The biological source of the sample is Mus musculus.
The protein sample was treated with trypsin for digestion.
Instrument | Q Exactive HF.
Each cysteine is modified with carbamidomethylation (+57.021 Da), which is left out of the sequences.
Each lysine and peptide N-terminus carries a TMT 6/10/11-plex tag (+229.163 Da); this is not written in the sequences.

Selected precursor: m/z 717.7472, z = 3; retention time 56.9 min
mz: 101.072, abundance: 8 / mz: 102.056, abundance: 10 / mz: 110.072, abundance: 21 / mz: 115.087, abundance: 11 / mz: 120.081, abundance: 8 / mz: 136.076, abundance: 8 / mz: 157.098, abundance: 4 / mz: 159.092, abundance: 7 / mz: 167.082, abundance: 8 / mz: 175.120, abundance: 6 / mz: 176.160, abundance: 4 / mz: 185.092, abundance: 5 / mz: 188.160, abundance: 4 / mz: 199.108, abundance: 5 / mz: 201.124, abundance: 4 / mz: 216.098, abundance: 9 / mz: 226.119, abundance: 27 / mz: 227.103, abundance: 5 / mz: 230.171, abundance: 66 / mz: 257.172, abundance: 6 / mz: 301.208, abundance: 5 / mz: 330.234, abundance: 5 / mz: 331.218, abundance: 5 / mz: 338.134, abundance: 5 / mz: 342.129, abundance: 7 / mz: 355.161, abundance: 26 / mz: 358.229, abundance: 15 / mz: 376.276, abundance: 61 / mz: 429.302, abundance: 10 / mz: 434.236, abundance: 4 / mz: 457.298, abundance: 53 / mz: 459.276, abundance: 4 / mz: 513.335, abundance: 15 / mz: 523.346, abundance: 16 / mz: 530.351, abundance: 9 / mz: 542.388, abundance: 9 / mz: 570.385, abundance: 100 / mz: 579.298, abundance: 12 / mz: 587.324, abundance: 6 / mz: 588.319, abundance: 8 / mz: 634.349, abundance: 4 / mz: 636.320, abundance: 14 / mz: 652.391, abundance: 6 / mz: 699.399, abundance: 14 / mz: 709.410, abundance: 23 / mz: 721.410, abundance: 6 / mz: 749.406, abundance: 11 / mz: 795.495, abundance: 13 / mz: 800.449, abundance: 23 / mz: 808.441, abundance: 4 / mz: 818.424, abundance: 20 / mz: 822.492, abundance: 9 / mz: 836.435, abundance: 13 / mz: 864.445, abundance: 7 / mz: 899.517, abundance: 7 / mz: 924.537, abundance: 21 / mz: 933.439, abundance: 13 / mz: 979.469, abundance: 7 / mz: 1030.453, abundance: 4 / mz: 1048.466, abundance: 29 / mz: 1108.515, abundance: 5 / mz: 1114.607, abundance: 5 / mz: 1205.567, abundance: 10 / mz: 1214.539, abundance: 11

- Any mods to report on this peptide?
  No modification to report.

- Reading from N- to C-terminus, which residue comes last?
  Lysine, i.e. K.

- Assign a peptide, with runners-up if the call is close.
  GAVLPQEISQVTEGHK
Confidence in the match: 99%
Could also be: -

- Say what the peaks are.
  - 376.28: y1
- 513.34: y2
- 257.17: y2²⁺
- 699.40: y4
- 800.45: y5
- 899.52: y6
- 1114.61: y8
- 358.23: b2
- 457.30: b3
- 570.39: b4
- 795.50: b6
- 924.54: b7
- 330.23: a2
- 429.30: a3
- 542.39: a4
- 201.12: internal IS
- 216.10: internal SQ
- 226.12: internal PQ
- 355.16: internal PQE
- 101.07: imm(Q)
- 102.06: imm(E)
- 110.07: imm(H)
- 230.17: tag ion
Likely also present: TQEETDDPSVIGEFK/3 at m/z 718.38, with b2 459.28, y2 523.35, b3 588.32, y3 652.39, y4 709.41, y5 822.49, b6 933.44, b7 1048.47